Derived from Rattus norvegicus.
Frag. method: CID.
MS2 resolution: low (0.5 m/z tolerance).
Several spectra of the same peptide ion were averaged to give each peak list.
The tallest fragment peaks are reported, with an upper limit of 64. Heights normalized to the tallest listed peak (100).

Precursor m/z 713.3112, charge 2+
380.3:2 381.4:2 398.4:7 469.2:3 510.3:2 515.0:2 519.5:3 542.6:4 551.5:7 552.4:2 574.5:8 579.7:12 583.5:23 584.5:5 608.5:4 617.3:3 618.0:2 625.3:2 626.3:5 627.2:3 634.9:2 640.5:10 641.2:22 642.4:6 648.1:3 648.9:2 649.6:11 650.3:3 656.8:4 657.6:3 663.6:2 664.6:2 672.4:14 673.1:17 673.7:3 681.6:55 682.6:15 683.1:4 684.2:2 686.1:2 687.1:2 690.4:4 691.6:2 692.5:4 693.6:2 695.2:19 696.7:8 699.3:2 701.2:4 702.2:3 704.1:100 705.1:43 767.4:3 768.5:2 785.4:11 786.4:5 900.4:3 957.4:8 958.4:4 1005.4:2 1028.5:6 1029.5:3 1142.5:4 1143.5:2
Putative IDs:
1) IFHAGDC[+57.0215]GM[+15.9949]HHK	very high
Formula: C60H88N20O17S2
Theoretical neutral mass: 1424.6078 Da
Intensity explained: 39%
Bonds covered: 10 of 11
Taxon: Rattus norvegicus
Annotated peaks:
380.3 2 b3-18
381.4 2 ?
398.4 7 b3
469.2 3 ?
510.3 2 ?
515.0 2 ?
519.5 3 ?
542.6 4 ?
551.5 7 ?
552.4 2 ?
574.5 8 y10-18^2
579.7 12 ?
583.5 23 y10^2
584.5 5 ?
608.5 4 ?
617.3 3 ?
618.0 2 ?
625.3 2 y5
626.3 5 ?
627.2 3 ?
634.9 2 ?
640.5 10 b11^2
641.2 22 ?
642.4 6 ?
648.1 3 ?
648.9 2 ?
649.6 11 ?
650.3 3 ?
656.8 4 y11^2
657.6 3 ?
663.6 2 ?
664.6 2 ?
672.4 14 ?
673.1 17 ?
673.7 3 ?
681.6 55 ?
682.6 15 ?
683.1 4 ?
684.2 2 ?
686.1 2 ?
687.1 2 ?
690.4 4 ?
691.6 2 ?
692.5 4 ?
693.6 2 ?
695.2 19 ?
696.7 8 ?
699.3 2 ?
701.2 4 ?
702.2 3 ?
704.1 100 prec-18^2
705.1 43 ?
767.4 3 y6-18
768.5 2 ?
785.4 11 y6
786.4 5 y6 M+1
900.4 3 y7
957.4 8 y8
958.4 4 y8 M+1
1005.4 2 b9
1028.5 6 y9
1029.5 3 y9 M+1
1142.5 4 b10
1143.5 2 b10 M+1